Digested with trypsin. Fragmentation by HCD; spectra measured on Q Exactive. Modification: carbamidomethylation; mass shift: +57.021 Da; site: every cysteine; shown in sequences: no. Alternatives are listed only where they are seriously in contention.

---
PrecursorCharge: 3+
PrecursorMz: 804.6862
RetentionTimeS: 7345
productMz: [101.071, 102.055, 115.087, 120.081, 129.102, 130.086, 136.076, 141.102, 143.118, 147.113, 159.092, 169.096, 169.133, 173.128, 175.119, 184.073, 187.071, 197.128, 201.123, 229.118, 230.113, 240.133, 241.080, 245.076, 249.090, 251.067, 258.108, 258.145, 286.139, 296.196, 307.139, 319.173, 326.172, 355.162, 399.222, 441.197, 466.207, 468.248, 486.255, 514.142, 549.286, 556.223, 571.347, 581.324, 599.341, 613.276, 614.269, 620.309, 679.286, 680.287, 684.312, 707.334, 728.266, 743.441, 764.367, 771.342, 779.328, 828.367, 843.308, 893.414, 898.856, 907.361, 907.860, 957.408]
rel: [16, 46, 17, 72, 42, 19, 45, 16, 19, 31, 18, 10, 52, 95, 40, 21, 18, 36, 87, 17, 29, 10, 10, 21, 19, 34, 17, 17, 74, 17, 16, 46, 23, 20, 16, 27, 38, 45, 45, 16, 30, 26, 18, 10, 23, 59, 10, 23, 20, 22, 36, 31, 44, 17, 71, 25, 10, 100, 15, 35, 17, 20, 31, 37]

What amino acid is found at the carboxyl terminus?
It is arginine (R).

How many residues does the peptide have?
Its length is 23 residues.

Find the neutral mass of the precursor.
2411.037 Da = 3 × (m/z − 1.00728).

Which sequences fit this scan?
  SILGDLPVEDDGDEEGSAFM[+15.9949]GSR [0.99]

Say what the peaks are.
y8 = 828.37 | a2 = 173.13 | b2 = 201.12 | int LGD = 286.14 | immonium F = 120.08 | y8-CH4SO = 764.37 | y5 = 613.28 | int PV-CO = 169.13 | y3 = 319.17 | immonium E = 102.06 | b5 = 486.26 | b5-H2O = 468.25 | y1 = 175.12 | y4 = 466.21 | y9 = 957.41 | int PV = 197.13 | y6 = 684.31 | y9-CH4SO = 893.41 | y17++ M+1 = 907.86 | int PVED = 441.20 | int PVEDD = 556.22 | y7 = 771.34 | int DLP = 326.17 | b6 = 599.34 | int ED = 245.08 | y17++ = 907.36 | a6 = 571.35 | int EG = 187.07 | int DL = 229.12 | y17-NH3++ = 898.86 | b3-H2O = 296.20 | int ILGD = 399.22 | y5++ = 307.14 | b6-H2O = 581.32

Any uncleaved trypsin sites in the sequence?
No.

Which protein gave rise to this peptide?
TOG domain-containing protein (D9Q98_006396, A0A9D4YV99), residues 53 to 75.